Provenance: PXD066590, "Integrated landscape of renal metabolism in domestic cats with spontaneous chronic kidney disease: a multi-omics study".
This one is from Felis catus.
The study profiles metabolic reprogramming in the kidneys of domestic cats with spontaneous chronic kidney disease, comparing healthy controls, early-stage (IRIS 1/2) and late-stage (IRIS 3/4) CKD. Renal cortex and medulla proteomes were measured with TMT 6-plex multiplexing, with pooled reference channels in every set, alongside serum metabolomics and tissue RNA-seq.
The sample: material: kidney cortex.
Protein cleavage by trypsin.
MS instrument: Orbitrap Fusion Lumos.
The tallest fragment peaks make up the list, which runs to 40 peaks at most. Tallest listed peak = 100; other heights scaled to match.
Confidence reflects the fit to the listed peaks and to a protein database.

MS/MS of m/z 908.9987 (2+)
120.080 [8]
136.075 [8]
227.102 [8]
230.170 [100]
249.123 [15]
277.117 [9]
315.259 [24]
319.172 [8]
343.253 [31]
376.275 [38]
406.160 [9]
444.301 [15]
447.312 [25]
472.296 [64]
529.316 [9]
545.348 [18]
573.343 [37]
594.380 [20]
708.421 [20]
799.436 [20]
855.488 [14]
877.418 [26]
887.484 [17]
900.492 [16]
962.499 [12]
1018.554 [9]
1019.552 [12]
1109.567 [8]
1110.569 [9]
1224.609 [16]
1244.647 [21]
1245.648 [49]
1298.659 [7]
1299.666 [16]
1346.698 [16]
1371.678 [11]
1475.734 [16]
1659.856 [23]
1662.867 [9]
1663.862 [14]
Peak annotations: y1 = 376.275 | y2 = 447.312 | y3 = 594.380 | y4 = 708.421 | y5 = 855.488 | y6 = 1018.554 | y8 = 1244.647 | b1 = 343.253 | b2 = 472.296 | b3 = 573.343 | b5 = 799.436 | b6 = 962.499 | b7 = 1109.567 | a1 = 315.259 | a2 = 444.301 | a3 = 545.348 | internal PE = 227.102 | immonium F = 120.080 | immonium Y = 136.075 | intact tag = 230.170 | b7 M+1 = 1110.569
Suggested sequence: [+229.1629]-LETPEYFNFAK[+229.1629]
Conf.: 0.99
Modified residues: a TMT 6/10/11-plex tag on the N-terminus and a TMT 6/10/11-plex tag on K11 | Molecular formula: C81[13C]8H131N15[15N]2O23 | Mass error: +0.9 ppm | Bonds covered: 9 of 10 | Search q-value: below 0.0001 | Taxon: Felis catus